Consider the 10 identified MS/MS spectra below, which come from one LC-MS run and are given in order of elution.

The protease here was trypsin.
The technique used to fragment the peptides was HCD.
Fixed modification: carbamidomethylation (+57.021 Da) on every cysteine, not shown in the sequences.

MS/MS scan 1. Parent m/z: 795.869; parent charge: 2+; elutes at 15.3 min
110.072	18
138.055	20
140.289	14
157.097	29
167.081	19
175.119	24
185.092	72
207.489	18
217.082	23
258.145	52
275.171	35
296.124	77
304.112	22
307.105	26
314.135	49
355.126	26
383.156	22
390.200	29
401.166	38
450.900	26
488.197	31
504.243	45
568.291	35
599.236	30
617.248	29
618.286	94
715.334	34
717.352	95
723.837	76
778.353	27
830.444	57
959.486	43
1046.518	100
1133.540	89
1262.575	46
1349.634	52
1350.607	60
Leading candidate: GSPSESSEIVNNDQK
Est. probability: 99%
Peak labels: 157.097 [internal SP-CO]; 167.081 [internal SP-H2O]; 185.092 [internal SP]; 217.082 [internal SE]; 258.145 [y2-NH3]; 275.171 [y2]; 296.124 [internal PSE-H2O]; 304.112 [internal SES]; 314.135 [internal PSE]; 390.200 [y3]; 401.166 [internal SPSE]; 488.197 [internal PSESS]; 504.243 [y4]; 617.248 [internal PSESSE]; 618.286 [y5]; 715.334 [y13-NH3^2]; 717.352 [y6]; 723.837 [y13^2]; 830.444 [y7]; 959.486 [y8]; 1046.518 [y9]; 1133.540 [y10]; 1262.575 [y11]; 1349.634 [y12]

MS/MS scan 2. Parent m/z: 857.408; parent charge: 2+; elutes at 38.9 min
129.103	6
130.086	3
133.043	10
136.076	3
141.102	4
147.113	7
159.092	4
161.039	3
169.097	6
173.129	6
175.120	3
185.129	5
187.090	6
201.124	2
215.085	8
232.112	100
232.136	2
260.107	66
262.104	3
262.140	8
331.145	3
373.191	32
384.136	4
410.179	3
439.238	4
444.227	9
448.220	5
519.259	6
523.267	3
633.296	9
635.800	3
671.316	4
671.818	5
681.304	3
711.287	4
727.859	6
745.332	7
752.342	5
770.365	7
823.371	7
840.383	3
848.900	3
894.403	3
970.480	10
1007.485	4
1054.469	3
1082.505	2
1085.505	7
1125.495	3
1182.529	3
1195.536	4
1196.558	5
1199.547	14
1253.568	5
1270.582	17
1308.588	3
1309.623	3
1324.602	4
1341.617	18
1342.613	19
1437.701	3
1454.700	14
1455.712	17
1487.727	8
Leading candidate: CVLAANDLSHNAWDK
Est. probability: 99%
Peak labels: 129.103 [y1-H2O]; 130.086 [y1-NH3]; 133.043 [a1]; 147.113 [y1]; 159.092 [W immonium]; 173.129 [internal LS-CO]; 185.129 [internal LA]; 201.124 [internal LS]; 232.112 [a2]; 260.107 [b2]; 262.140 [y2]; 373.191 [b3]; 410.179 [internal SHNA]; 444.227 [b4]; 448.220 [y3]; 519.259 [y4]; 633.296 [y5]; 635.800 [y11^2]; 671.316 [y12^2]; 671.818 [y12^2 iso1]; 727.859 [y13^2]; 752.342 [y6-H2O]; 770.365 [y6]; 840.383 [b8-NH3]; 848.900 [prec-NH3^2]; 970.480 [y8]; 1085.505 [y9]; 1182.529 [y10-NH3]; 1195.536 [b11]; 1199.547 [y10]; 1253.568 [y11-NH3]; 1270.582 [y11]; 1324.602 [y12-NH3]; 1341.617 [y12]; 1342.613 [y12 iso1]; 1454.700 [y13]; 1455.712 [y13 iso1]

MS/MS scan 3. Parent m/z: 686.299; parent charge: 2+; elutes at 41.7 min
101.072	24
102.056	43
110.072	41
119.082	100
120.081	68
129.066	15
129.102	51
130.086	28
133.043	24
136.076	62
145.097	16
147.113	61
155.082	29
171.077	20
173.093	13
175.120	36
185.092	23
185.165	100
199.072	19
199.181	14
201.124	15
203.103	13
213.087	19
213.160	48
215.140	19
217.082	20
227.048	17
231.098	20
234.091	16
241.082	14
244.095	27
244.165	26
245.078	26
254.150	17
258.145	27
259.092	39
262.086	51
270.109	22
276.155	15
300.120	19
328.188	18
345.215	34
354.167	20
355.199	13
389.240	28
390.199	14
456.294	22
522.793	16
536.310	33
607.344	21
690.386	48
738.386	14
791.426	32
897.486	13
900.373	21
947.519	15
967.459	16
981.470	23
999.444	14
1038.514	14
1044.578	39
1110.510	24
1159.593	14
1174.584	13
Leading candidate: TCENEMAFLEK
Est. probability: 99%
Peak labels: 102.056 [E immonium]; 120.081 [F immonium]; 129.102 [y1-H2O]; 130.086 [y1-NH3]; 133.043 [C(cam) immonium]; 147.113 [y1]; 234.091 [a2]; 258.145 [y2-H2O]; 262.086 [b2]; 276.155 [y2]; 389.240 [y3]; 536.310 [y4]; 607.344 [y5]; 738.386 [y6]; 981.470 [y8]; 1110.510 [y9]

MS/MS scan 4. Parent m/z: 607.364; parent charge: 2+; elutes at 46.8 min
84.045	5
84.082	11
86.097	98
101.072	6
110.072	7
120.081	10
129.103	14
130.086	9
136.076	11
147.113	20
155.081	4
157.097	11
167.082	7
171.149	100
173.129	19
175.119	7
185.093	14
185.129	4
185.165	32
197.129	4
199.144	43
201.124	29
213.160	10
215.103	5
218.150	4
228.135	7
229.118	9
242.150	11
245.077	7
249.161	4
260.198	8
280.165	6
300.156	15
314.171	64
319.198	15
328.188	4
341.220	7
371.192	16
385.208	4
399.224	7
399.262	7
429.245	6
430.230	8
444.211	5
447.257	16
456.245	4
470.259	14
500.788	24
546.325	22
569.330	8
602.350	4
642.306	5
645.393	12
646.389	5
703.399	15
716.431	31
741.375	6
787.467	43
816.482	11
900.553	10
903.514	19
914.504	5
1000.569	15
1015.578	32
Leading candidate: VVDIAAVVQTAK
Est. probability: 99%
Peak labels: 84.045 [Q-NH3 immonium]; 84.082 [K-NH3 immonium]; 86.097 [L/I immonium]; 101.072 [Q immonium]; 129.103 [y1-H2O]; 130.086 [y1-NH3]; 147.113 [y1]; 171.149 [a2]; 185.129 [internal IA]; 199.144 [b2]; 201.124 [y2-NH3]; 215.103 [internal VD]; 218.150 [y2]; 228.135 [internal VQ]; 229.118 [internal DI]; 242.150 [internal AAV]; 300.156 [internal DIA]; 314.171 [b3]; 319.198 [y3]; 328.188 [internal VDI]; 341.220 [internal AAVV]; 371.192 [internal DIAA]; 399.224 [internal VDIA]; 429.245 [y4-H2O]; 430.230 [y4-NH3]; 447.257 [y4]; 546.325 [y5]; 569.330 [b6]; 645.393 [y6]; 716.431 [y7]; 787.467 [y8]; 900.553 [y9]; 1015.578 [y10]
Probably co-isolated: VLPSITNEVLK, 2+, precursor 606.87. Ions: 213.160 [b2]; 260.198 [y2]; 602.350 [y5]; 703.399 [y6]; 816.482 [y7]; 903.514 [y8]; 1000.569 [y9]

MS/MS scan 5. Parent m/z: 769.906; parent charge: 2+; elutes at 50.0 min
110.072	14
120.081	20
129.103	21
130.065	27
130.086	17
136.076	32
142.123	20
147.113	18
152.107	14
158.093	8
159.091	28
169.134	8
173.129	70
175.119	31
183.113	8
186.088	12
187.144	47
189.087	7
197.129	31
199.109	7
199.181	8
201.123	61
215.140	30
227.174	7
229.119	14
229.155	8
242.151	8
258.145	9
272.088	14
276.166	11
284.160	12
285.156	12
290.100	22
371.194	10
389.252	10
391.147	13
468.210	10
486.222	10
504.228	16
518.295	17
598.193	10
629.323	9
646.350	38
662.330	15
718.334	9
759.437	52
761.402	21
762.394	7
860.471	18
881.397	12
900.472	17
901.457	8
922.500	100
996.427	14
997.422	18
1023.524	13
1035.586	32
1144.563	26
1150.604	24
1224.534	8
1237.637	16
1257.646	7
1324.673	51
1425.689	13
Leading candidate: LTSSDIYIQEITR
Est. probability: 99%
Peak labels: 136.076 [Y immonium]; 158.093 [y1-NH3]; 175.119 [y1]; 187.144 [a2]; 189.087 [internal TS]; 197.129 [b2-H2O]; 201.123 [internal DI-CO]; 215.140 [b2]; 229.119 [internal DI]; 242.151 [internal IQ]; 272.088 [internal SSD-H2O]; 276.166 [y2]; 284.160 [b3-H2O]; 290.100 [internal SSD]; 371.194 [b4-H2O]; 389.252 [y3]; 391.147 [internal TSSD]; 486.222 [b5-H2O]; 504.228 [b5]; 518.295 [y4]; 629.323 [y5-NH3]; 646.350 [y5]; 759.437 [y6]; 761.402 [prec-NH3^2]; 922.500 [y7]; 1035.586 [y8]; 1150.604 [y9]; 1237.637 [y10]; 1324.673 [y11]

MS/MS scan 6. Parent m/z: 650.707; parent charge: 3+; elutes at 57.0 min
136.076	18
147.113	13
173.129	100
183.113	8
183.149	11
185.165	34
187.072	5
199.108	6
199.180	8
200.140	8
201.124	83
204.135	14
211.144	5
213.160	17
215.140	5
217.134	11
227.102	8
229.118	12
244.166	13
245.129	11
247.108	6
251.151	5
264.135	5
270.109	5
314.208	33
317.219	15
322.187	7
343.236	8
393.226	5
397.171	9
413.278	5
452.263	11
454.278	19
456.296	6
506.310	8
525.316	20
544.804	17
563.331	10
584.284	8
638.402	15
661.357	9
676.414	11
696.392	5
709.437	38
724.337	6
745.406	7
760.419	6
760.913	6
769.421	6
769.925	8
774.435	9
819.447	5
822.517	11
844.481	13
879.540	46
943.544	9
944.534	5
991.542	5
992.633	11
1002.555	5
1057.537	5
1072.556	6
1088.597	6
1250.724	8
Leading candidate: TVLVEGTSGNLGIALAHIGK
Est. probability: 99%
Peak labels: 147.113 [y1]; 173.129 [a2]; 183.113 [b2-H2O]; 185.165 [internal VL-CO]; 187.072 [internal EG]; 201.124 [b2]; 204.135 [y2]; 213.160 [internal VL]; 229.118 [internal VE]; 251.151 [internal HI]; 314.208 [b3]; 317.219 [y3]; 322.187 [internal LAH]; 393.226 [internal ALAH]; 413.278 [b4]; 454.278 [y4]; 525.316 [y5]; 638.402 [y6]; 696.392 [y15-NH3^2]; 709.437 [y7]; 760.419 [y16-H2O^2]; 760.913 [y16-NH3^2]; 769.421 [y16^2]; 769.925 [y16^2 iso1]; 822.517 [y8]; 879.540 [y9]; 992.633 [y10]; 1250.724 [y13]

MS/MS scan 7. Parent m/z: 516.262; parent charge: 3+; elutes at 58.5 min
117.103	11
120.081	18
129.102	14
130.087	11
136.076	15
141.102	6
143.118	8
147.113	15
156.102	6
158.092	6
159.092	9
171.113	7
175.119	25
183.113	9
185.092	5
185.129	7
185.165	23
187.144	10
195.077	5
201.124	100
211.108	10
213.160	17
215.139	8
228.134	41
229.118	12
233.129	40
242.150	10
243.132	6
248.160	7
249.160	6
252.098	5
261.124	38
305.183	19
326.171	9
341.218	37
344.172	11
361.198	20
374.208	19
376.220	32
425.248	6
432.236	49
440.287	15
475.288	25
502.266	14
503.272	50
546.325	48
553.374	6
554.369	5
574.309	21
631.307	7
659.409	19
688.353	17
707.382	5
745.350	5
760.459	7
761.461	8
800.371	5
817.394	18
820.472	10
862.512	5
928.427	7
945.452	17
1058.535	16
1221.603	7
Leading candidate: DLPYLQENAAAWR
Est. probability: 99%
Peak labels: 136.076 [Y immonium]; 158.092 [y1-NH3]; 159.092 [W immonium]; 175.119 [y1]; 201.124 [a2]; 211.108 [b2-H2O]; 229.118 [b2]; 233.129 [internal PY-CO]; 242.150 [internal LQ]; 261.124 [internal PY]; 326.171 [b3]; 344.172 [y2-NH3]; 361.198 [y2]; 374.208 [internal LPY]; 432.236 [y3]; 502.266 [internal PYLQ]; 503.272 [y4]; 574.309 [y5]; 631.307 [internal PYLQE]; 688.353 [y6]; 745.350 [internal PYLQEN]; 800.371 [y7-NH3]; 817.394 [y7]; 928.427 [y8-NH3]; 945.452 [y8]; 1058.535 [y9]; 1221.603 [y10]
Probably co-isolated: VQLVIETTLAVAGTK, 3+, precursor 514.98. Ions: 147.113 [y1]; 228.134 [b2]; 248.160 [y2]; 305.183 [y3]; 341.218 [b3]; 376.220 [y4]; 440.287 [b4]; 475.288 [y5]; 546.325 [y6]; 553.374 [b5]; 659.409 [y7]; 760.459 [y8]

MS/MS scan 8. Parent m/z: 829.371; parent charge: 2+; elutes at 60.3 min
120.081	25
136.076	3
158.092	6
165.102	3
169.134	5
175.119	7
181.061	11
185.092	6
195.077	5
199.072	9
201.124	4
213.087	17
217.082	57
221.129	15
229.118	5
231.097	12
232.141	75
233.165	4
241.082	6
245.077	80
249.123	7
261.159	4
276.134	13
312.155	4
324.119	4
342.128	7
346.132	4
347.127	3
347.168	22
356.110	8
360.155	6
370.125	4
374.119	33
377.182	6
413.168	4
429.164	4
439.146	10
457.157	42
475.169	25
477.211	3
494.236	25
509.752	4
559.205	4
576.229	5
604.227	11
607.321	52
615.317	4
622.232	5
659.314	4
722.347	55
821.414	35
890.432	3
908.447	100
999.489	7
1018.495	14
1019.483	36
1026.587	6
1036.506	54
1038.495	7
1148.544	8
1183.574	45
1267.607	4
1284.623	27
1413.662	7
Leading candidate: DEETFQSVDLFDGR
Est. probability: 99%
Peak labels: 120.081 [F immonium]; 158.092 [y1-NH3]; 175.119 [y1]; 201.124 [internal DL-CO]; 213.087 [internal ET-H2O]; 217.082 [a2]; 221.129 [internal TF-CO]; 229.118 [internal DL]; 231.097 [internal ET]; 232.141 [y2]; 233.165 [internal LF-CO]; 245.077 [b2]; 249.123 [internal TF]; 261.159 [internal LF]; 276.134 [internal FQ]; 347.168 [y3]; 356.110 [b3-H2O]; 374.119 [b3]; 377.182 [internal TFQ]; 457.157 [b4-H2O]; 475.169 [b4]; 477.211 [y4-NH3]; 494.236 [y4]; 509.752 [y9-H2O^2]; 604.227 [b5-H2O]; 607.321 [y5]; 622.232 [b5]; 722.347 [y6]; 821.414 [y7]; 890.432 [y8-H2O]; 908.447 [y8]; 1018.495 [y9-H2O]; 1019.483 [y9-NH3]; 1036.506 [y9]; 1183.574 [y10]; 1267.607 [y11-NH3]; 1284.623 [y11]; 1413.662 [y12]

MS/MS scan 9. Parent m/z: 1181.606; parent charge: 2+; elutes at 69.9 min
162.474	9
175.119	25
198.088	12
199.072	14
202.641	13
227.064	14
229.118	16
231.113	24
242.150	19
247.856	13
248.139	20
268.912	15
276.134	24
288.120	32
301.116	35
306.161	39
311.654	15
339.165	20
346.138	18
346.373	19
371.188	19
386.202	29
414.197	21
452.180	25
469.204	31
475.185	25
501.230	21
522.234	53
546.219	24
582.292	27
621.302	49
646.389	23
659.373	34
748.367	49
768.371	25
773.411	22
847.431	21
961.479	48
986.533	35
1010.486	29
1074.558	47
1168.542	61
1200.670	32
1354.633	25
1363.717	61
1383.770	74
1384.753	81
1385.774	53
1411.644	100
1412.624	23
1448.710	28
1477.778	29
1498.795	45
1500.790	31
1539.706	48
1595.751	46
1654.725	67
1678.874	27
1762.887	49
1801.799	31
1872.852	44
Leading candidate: GEGGISVTYDPIVLNVNNMELK
Est. probability: 90%
Peak labels: 301.116 [b4]; 386.202 [a5]; 414.197 [b5]; 501.230 [b6]; 582.292 [b7-H2O]; 748.367 [y6]; 847.431 [y7]; 961.479 [y8]; 1074.558 [y9]; 1383.770 [y12]; 1498.795 [y13]; 1762.887 [y15]

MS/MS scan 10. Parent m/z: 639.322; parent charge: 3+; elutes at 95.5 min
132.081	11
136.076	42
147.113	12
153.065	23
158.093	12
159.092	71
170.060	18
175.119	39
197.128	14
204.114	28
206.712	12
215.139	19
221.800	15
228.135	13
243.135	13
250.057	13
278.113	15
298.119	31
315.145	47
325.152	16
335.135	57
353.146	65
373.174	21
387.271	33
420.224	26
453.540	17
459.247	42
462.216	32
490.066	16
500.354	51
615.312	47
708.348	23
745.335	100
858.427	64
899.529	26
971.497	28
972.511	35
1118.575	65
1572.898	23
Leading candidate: [Gln->pyro-Glu]-QASTIWQFLLGNDFHR
Est. probability: 90%
Peak labels: 158.093 [y1-NH3]; 159.092 [W immonium]; 175.119 [y1]; 197.128 [internal TI-H2O]; 215.139 [internal TI]; 315.145 [internal WQ]; 353.146 [b4-H2O]; 373.174 [y6^2]; 459.247 [y3]; 462.216 [internal WQF]; 615.312 [y10-NH3^2]; 708.348 [y11-NH3^2]; 745.335 [y6]; 858.427 [y7]; 971.497 [y8]; 1118.575 [y9]